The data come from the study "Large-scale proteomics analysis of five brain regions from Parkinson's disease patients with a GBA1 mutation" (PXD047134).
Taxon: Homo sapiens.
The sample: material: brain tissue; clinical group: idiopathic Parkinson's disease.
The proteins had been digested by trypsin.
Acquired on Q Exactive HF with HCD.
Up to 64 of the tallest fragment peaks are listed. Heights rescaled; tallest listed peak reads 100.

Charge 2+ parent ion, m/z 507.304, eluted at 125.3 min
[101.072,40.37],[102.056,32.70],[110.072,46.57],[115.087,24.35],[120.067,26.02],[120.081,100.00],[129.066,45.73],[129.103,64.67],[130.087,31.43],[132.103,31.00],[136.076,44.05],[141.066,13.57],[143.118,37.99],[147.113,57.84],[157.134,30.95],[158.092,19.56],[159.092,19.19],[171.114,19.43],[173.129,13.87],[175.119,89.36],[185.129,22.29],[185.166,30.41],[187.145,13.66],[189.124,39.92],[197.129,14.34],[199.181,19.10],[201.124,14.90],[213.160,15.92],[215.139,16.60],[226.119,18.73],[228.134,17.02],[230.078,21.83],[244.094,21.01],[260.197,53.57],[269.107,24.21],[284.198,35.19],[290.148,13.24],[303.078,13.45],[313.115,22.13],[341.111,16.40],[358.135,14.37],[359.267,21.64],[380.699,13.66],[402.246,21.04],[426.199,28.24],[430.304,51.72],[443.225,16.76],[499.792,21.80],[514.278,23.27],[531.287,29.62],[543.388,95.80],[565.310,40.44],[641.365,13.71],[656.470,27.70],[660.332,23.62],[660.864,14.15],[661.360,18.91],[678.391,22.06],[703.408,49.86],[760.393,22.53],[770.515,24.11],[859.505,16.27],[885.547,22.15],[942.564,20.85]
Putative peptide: AGDNILAVLK 0.99
Backbone bonds with an ion: 9 of 9
Taxon: Homo sapiens
Measured neutral mass: 1012.593 Da
Order not shown by the fragments: none
What each peak is:
543.39: y5
129.10: y1-18
147.11: y1
260.20: y2
430.30: y4
129.07: b2
101.07: a2
284.20: int(LAV)
130.09: y1-17
656.47: y6
770.52: y7
885.55: y8
359.27: y3
244.09: b3
942.56: y9
341.11: b4-17
358.14: b4